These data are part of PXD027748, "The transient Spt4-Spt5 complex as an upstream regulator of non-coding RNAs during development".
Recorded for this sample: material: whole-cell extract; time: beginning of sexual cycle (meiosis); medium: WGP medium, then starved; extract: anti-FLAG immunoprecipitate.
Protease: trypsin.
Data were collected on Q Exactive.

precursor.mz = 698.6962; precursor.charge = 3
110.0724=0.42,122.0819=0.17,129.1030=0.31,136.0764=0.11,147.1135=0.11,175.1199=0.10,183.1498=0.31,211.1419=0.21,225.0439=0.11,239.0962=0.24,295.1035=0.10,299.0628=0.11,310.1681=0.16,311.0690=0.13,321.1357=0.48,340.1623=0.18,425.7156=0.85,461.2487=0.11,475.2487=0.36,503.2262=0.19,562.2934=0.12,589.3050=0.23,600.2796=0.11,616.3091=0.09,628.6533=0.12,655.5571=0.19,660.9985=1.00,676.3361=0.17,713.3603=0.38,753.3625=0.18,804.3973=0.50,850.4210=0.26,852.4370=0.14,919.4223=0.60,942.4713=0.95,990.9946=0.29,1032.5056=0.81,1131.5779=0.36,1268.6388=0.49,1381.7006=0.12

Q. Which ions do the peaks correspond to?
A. 110.0724 [immonium H]; 136.0764 [immonium Y]; 175.1199 [y1]; 183.1498 [a2]; 211.1419 [b2]; 340.1623 [int. PNQ]; 461.2487 [y4]; 503.2262 [int. PNQY]; 562.2934 [y5]; 600.2796 [int. PPNQY]; 616.3091 [int. PNQYI]; 628.6533 [y16+++]; 660.9985 [y17+++]; 676.3361 [y6]; 713.3603 [b6]; 753.3625 [int. PNQYIH]; 804.3973 [y7]; 919.4223 [y8]; 942.4713 [y16++]; 990.9946 [y17++]; 1032.5056 [y9]; 1131.5779 [y10]; 1268.6388 [y11]; 1381.7006 [y12]

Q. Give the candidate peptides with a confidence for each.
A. IPPNQYIHVLDQNTNTAR
Confidence in the match: 0.99